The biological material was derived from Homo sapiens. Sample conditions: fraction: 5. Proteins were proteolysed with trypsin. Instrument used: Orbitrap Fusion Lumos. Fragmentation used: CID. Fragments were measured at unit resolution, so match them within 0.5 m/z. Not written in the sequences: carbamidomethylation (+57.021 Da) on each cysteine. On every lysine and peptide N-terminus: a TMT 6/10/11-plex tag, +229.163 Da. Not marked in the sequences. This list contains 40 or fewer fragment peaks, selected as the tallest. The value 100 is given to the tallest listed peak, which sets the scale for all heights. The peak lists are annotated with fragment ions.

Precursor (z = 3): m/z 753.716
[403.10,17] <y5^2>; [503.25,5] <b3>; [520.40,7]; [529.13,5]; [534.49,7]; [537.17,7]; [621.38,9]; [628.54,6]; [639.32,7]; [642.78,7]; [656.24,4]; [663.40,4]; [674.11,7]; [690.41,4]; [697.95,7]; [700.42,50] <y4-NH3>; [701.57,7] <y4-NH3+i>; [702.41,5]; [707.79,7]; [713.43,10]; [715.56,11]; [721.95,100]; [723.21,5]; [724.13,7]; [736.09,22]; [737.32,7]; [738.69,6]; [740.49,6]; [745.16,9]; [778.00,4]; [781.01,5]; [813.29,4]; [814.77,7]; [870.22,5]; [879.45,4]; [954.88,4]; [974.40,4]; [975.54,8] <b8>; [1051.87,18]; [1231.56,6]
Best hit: SGEQAEGSPGGPGDSQGRK
Estimated confidence: 90%
Modifications: only the fixed ones | Chemical formula: C86[13C]8H153N27[15N]2O35 | Share of listed intensity explained: 20% | Backbone bonds with an ion: 3 of 18 | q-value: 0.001 | Measured neutral mass: 2258.126 Da